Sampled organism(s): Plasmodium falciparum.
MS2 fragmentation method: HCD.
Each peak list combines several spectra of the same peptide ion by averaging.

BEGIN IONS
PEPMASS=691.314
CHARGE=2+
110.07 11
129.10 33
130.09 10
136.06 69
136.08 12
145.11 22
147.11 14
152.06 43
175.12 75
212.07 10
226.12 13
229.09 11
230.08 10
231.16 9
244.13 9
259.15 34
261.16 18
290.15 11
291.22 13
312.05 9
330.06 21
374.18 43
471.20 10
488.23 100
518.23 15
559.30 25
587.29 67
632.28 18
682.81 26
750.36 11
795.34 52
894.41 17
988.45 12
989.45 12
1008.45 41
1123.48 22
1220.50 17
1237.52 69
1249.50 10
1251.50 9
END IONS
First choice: (itraq4)-NDNVYNNNDR
Certainty: 99%
Runners-up: none close
PTMs: an iTRAQ 4-plex tag on the N-terminus; Theoretical neutral mass: 1380.6140 Da; Backbone bonds with an ion: 8 of 9; Order taken from the database: none
Interpreted peaks: b3 at 488.23; y1 at 175.12; b4 at 587.29; y6 at 795.34; b2 at 374.18; y8 at 1008.45; b1 at 259.15; precursor-NH3(2+) at 682.81; a4 at 559.30; intact tag at 145.11; y9 at 1123.48; y5 at 632.28; y7 at 894.41; y4 at 518.23; immonium Y at 136.08; NN internal at 229.09; y2 at 290.15; b5 at 750.36; b3-NH3 at 471.20; DN internal at 230.08; a1 at 231.16